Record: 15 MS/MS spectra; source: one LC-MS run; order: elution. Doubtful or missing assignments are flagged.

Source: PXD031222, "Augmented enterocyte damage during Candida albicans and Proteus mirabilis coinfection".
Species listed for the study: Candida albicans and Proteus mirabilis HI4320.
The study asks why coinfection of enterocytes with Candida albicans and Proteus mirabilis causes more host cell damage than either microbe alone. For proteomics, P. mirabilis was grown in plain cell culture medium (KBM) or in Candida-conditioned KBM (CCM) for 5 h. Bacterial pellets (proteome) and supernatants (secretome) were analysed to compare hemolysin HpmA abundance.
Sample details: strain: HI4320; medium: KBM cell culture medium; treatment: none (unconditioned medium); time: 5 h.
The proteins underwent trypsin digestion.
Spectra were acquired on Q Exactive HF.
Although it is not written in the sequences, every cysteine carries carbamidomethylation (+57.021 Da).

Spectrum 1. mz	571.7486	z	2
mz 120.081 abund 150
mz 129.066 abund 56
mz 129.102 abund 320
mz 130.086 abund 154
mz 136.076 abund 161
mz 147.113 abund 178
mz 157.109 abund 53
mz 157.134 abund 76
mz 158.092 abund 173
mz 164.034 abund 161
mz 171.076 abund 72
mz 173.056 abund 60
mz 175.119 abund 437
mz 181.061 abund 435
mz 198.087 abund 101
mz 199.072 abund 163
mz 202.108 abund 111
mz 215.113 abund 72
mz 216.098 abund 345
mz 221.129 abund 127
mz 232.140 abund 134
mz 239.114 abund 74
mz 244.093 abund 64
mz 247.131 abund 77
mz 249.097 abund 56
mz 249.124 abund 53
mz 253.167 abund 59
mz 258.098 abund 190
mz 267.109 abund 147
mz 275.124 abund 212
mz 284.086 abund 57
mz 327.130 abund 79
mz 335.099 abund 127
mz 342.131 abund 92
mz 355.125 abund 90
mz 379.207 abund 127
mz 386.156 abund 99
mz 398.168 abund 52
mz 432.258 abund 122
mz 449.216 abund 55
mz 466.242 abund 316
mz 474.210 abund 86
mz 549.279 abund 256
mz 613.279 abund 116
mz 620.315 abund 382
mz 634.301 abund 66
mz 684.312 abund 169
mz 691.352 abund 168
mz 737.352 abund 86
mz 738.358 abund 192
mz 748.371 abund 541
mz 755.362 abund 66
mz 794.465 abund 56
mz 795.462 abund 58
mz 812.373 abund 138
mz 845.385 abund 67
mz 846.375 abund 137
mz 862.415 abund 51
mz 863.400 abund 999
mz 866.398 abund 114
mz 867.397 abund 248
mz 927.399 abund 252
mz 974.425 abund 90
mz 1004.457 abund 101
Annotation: -
Peptide: unidentified

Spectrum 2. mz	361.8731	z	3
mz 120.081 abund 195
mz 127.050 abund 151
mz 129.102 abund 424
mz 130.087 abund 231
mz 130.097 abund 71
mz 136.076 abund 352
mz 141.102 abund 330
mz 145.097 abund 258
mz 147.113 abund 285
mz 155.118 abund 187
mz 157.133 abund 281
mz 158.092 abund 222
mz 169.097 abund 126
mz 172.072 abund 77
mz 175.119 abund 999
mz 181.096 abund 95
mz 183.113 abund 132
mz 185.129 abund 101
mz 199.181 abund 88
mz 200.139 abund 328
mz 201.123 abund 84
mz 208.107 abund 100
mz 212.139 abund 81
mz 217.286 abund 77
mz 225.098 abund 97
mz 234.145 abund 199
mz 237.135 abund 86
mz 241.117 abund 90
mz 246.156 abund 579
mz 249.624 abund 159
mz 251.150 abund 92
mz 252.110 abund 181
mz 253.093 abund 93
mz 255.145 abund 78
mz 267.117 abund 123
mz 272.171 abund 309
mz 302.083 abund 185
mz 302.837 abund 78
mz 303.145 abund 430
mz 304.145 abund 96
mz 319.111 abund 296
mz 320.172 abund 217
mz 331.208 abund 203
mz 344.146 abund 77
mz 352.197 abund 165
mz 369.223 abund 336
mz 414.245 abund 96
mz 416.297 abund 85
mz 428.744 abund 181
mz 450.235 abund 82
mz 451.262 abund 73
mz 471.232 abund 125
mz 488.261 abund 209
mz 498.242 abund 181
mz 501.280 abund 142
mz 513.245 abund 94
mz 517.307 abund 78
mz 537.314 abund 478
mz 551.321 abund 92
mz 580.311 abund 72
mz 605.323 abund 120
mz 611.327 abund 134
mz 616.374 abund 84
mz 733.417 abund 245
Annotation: [(175.119, "y1+"), (272.171, "y2+"), (369.223, "y3+"), (537.314, "y5+"), (428.744, "y7++"), (158.092, "y1-NH3+"), (255.145, "y2-NH3+"), (352.197, "y3-NH3+"), (200.139, "a2+"), (488.261, "int YRPA"), (136.076, "imm Y")]
Peptide: NIYRPAPPR [probable, 85%]; else anything else [unlikely, 15%]
Elemental formula: C49H78N16O12; Cleavages seen: 5 of 8; Organism: Proteus mirabilis

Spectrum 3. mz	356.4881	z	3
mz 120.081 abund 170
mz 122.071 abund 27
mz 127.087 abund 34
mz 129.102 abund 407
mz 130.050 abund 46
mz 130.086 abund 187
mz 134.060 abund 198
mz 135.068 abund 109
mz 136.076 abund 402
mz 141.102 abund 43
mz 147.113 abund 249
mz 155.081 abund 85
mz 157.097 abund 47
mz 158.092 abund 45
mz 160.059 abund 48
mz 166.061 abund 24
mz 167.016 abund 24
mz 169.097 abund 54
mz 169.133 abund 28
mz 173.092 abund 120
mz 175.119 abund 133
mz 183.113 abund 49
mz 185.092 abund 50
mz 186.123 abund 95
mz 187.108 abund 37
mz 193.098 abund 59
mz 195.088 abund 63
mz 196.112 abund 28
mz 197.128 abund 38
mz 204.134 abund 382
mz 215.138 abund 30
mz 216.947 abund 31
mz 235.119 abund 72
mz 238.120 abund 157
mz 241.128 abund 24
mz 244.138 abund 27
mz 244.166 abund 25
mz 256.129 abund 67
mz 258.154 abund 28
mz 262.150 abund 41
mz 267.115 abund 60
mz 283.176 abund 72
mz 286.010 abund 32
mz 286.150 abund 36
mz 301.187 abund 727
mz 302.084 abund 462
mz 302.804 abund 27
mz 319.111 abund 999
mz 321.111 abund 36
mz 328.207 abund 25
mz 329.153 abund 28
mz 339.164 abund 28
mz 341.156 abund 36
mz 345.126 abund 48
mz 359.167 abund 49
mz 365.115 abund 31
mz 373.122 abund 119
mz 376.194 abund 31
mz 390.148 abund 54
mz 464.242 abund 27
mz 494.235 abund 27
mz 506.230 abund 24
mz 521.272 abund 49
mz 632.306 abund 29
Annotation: -
Peptide: unknown

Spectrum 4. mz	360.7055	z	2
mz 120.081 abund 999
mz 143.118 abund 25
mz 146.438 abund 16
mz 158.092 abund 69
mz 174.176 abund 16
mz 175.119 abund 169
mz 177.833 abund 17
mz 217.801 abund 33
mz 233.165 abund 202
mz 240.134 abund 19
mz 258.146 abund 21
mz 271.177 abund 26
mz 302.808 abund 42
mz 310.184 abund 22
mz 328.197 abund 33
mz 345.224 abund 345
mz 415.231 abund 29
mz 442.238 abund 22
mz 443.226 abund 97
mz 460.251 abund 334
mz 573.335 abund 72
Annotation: [(573.335, "y6+"), (120.081, "imm F")]
Peptide: FGGVNVK [possible, 40%]; else anything else [possible, 60%]

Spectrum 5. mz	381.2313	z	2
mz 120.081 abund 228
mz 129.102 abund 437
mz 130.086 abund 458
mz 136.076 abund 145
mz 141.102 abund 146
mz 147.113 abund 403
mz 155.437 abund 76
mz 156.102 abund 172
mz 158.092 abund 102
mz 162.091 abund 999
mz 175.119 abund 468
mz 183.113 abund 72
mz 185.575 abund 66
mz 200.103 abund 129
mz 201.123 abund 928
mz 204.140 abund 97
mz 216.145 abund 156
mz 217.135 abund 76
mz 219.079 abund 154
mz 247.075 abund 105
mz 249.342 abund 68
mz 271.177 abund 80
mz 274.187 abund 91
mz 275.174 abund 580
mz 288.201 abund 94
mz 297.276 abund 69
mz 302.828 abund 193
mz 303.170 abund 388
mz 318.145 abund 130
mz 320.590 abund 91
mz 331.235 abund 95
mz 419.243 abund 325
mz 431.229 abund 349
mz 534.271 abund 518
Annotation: -
Peptide: unknown

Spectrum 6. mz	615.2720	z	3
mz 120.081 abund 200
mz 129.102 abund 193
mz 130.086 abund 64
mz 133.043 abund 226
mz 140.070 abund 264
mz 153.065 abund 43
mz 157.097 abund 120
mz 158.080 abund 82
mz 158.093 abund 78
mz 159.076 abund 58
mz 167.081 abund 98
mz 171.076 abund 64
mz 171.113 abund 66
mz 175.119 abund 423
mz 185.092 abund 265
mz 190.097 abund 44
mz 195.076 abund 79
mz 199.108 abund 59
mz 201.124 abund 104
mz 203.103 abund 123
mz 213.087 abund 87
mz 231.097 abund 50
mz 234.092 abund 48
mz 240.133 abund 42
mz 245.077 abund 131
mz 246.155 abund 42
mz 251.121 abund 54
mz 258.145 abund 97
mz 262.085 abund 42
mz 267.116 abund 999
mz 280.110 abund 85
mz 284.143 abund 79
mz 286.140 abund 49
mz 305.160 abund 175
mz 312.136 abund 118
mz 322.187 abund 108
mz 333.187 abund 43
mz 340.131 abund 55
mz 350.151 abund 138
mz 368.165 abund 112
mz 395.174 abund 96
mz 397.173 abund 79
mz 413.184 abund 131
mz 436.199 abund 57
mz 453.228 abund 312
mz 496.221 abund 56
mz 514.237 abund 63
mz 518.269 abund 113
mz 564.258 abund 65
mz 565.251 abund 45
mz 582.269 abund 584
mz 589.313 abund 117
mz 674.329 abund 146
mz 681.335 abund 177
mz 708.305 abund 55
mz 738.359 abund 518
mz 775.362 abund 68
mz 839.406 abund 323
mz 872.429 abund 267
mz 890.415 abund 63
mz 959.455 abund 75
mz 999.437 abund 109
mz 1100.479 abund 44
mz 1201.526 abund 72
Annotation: -
Peptide: unassigned

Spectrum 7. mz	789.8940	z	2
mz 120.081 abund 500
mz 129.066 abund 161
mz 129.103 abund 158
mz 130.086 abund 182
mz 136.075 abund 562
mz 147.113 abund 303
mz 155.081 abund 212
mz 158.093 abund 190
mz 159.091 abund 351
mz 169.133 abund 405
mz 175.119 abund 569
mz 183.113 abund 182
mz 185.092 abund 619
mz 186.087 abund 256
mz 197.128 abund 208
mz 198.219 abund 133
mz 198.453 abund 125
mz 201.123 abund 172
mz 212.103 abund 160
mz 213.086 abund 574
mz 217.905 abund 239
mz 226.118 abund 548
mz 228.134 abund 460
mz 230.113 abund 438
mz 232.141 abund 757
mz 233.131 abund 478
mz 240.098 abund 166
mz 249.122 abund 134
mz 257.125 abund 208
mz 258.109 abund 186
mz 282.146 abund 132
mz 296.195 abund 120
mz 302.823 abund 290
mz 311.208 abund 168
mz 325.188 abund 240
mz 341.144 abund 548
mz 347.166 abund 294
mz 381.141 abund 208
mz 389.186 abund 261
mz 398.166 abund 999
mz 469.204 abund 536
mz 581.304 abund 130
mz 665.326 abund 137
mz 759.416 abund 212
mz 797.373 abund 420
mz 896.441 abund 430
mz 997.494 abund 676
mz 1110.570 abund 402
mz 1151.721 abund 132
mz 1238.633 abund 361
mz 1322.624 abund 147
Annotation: -
Peptide: no peptide assigned

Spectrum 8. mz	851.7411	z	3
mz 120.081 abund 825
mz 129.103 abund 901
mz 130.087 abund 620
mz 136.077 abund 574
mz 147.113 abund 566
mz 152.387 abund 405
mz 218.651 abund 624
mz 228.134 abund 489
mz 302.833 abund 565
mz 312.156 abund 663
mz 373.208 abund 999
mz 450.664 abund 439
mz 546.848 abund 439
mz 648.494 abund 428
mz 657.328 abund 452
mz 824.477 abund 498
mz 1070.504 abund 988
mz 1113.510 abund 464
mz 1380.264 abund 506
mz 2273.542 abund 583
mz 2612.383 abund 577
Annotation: [(147.113, "y1+"), (373.208, "y3+"), (1113.510, "y9+"), (657.328, "b5+"), (1070.504, "b9+"), (129.103, "y1-H2O+"), (130.087, "y1-NH3+"), (312.156, "int PDV")]
Peptide: ERLEEVNAELEQPDVWNEPEK [probable, 90%]
Elemental formula: C110H169N29O41; Cleavages seen: 5 of 20; Organism: Proteus mirabilis

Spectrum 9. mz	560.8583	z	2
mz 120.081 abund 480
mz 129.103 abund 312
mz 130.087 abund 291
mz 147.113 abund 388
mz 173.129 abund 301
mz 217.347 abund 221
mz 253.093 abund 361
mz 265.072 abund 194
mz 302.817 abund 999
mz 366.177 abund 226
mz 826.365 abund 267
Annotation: [(147.113, "y1+"), (253.093, "b2+"), (366.177, "b3+"), (129.103, "y1-H2O+"), (130.087, "y1-NH3+")]
Peptide: HDLVLIGLLK [probable, 90%]
Elemental formula: C53H93N13O13; Cleavages seen: 3 of 9; Organism: Proteus mirabilis

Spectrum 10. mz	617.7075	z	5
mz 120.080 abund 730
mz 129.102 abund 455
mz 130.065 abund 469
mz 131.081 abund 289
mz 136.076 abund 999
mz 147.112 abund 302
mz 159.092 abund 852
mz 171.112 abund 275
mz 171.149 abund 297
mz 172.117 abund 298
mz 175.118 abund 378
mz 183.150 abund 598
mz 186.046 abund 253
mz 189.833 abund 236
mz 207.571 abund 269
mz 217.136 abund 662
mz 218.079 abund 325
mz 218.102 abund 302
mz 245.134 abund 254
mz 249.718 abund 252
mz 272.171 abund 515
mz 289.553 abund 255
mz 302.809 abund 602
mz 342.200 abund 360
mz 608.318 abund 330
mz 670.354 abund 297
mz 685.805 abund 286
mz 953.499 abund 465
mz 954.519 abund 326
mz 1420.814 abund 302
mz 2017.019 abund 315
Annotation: -
Peptide: no confident match

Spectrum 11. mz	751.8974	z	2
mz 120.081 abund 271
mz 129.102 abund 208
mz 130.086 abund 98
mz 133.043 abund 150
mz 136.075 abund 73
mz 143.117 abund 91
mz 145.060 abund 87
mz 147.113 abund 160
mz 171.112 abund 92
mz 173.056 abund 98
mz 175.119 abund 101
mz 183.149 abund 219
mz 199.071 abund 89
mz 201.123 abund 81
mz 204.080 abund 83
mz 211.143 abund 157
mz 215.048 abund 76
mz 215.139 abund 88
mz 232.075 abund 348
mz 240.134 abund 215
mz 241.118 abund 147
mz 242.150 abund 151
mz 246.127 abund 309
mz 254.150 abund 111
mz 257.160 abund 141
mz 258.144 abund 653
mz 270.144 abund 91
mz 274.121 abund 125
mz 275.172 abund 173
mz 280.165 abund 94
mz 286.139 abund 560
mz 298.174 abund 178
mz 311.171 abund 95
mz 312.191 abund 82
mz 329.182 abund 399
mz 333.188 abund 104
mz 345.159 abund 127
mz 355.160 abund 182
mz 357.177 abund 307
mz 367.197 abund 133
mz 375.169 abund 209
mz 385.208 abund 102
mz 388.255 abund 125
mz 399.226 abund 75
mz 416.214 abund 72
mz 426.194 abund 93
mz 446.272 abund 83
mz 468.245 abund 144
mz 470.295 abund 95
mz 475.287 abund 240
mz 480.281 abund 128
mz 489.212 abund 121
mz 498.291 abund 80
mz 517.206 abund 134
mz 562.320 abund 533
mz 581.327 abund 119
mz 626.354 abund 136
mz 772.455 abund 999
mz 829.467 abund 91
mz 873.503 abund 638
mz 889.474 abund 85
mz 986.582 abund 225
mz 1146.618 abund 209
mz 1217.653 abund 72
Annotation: -
Peptide: no confident match

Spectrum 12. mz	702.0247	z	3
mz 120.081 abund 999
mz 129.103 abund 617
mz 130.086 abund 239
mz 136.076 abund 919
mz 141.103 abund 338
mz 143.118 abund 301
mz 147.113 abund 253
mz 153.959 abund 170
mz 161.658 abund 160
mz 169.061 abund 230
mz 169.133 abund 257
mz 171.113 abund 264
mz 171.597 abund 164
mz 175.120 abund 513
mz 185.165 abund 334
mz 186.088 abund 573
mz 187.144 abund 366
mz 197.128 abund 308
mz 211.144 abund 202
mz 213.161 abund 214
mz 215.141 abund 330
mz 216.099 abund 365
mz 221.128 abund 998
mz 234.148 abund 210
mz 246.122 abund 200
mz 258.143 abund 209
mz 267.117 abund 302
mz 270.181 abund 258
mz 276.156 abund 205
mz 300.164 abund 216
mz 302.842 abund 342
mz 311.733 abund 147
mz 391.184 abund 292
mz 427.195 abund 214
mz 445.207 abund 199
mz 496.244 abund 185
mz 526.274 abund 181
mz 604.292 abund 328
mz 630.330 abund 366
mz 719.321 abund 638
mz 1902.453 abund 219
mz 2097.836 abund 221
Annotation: -
Peptide: none found

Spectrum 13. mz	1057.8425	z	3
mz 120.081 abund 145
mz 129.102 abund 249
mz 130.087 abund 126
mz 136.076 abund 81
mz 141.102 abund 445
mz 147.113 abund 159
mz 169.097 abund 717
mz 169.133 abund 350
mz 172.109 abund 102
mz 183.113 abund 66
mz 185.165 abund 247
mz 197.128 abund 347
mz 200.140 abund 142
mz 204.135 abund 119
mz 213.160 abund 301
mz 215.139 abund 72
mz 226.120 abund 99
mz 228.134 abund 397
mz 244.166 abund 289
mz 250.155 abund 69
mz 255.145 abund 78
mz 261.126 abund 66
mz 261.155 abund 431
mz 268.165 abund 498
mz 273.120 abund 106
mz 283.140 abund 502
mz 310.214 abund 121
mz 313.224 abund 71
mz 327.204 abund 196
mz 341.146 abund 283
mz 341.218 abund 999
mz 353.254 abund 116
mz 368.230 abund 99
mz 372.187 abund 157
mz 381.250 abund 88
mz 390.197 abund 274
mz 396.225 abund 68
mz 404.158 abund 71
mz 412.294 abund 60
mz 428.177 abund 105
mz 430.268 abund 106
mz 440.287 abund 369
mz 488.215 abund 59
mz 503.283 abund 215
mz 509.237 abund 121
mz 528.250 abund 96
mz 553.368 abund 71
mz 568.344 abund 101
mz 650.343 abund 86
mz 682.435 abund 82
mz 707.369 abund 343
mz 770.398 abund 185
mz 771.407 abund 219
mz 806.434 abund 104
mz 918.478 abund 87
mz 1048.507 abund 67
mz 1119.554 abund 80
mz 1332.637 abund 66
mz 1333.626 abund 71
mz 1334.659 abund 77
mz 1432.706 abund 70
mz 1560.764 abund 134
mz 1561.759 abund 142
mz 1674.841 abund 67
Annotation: -
Peptide: unassigned

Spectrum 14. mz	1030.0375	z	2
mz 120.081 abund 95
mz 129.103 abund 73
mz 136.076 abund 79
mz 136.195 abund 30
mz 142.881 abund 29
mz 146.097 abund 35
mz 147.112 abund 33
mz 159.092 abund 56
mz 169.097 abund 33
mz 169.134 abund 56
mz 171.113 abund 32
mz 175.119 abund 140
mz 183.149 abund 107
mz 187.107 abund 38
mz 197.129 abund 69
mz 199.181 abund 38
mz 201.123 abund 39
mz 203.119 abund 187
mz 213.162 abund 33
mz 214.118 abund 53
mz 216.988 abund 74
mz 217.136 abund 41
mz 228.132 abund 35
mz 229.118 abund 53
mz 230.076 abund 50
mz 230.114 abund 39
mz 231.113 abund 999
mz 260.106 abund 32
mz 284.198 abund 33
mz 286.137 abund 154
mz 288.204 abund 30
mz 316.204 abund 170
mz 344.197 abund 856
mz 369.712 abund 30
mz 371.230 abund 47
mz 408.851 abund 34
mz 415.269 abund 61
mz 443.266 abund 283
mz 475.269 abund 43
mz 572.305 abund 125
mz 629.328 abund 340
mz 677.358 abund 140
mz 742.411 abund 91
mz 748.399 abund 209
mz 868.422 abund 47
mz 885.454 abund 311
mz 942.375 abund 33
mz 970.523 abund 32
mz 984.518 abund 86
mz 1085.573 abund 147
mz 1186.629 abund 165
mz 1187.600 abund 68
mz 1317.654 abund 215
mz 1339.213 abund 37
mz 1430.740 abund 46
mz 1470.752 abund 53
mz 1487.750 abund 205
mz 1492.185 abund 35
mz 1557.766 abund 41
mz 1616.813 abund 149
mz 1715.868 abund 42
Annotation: -
Peptide: not identified

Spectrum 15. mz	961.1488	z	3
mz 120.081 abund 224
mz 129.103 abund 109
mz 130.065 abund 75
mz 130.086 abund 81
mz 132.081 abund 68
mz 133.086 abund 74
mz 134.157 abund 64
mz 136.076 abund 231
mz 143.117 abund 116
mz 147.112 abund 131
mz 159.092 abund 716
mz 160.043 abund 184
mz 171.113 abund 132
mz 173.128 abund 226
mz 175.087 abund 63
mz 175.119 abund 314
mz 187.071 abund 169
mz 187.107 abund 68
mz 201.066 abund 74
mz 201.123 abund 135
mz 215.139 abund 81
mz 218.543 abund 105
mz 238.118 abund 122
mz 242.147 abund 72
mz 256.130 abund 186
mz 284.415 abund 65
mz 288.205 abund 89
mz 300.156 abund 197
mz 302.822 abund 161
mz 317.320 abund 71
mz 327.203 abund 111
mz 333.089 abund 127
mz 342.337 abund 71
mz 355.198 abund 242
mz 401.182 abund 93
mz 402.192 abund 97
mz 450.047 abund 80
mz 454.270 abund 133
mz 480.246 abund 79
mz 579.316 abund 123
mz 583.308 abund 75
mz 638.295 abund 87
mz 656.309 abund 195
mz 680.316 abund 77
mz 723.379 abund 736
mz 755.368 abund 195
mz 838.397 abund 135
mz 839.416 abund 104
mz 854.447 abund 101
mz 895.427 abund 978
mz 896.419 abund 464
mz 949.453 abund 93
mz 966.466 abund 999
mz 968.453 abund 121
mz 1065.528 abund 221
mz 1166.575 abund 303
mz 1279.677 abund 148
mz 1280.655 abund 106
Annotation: -
Peptide: no confident match